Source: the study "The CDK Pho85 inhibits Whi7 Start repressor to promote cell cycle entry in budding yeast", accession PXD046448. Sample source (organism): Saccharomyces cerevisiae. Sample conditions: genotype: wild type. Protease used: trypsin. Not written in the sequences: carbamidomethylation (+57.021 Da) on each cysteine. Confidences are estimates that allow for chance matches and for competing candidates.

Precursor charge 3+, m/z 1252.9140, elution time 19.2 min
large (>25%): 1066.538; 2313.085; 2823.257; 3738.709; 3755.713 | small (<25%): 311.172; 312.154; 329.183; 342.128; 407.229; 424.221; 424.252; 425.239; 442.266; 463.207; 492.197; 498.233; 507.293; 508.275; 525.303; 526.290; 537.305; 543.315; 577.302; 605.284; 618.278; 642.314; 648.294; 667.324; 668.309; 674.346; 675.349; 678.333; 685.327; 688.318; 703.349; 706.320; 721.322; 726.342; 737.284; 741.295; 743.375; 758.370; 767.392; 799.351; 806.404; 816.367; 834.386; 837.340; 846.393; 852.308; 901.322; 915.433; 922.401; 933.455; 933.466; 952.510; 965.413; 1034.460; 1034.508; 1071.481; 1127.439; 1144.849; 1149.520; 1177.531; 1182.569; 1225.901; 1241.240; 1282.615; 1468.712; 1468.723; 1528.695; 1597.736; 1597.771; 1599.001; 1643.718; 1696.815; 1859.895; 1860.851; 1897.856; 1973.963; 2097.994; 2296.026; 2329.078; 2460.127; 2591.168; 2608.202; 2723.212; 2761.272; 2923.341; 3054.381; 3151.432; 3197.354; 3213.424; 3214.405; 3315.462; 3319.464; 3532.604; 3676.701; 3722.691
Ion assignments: y3 +NYK (424.221); y4 +L (537.305); y6 +TE (767.392); y8 +GK (952.510); y11 +TN(deam)N (1282.615); y12 +W (1468.712); y13 +E (1597.736); y14 +V (1696.815); y15 +Y (1859.895); y21 (2608.202); y22 +D (2723.212); y24 +VT (2923.341); y25 +M (3054.381); y26 +C (3214.405); y27 +T (3315.462); b3 +QVT (329.183); b4 +L (442.266); b5 +T (543.315); b6 +C (703.349); b7 +M (834.386); b8 +V (933.455); b9 +T (1034.508); b10 +D (1149.520); b16 (1897.856); y12-NH3²⁺ (726.342); y21-NH3 (2591.168); y26-NH3 (3197.354); b3-H2O (311.172); b3-NH3 (312.154); b4-H2O (424.252); b4-NH3 (425.239); b5-H2O (525.303); b5-NH3 (526.290); b6-H2O (685.327); b7-H2O (816.367); b8-H2O (915.433); a6 (675.349); internal-PED (342.128); internal-TCMV (492.197); internal-PEDIY (618.278)
Proposed sequence: QVTLTCMVTDFM(ox)PEDIYVEWTN(deam)NGKTELNYK
Chance of being right: 0.60
Not ruled out: QVTLTCMVTDFM(ox)PEDIYVEWTNN(deam)GKTELNYK (confidence 0.35)
Precursor neutral mass: 3755.720 Da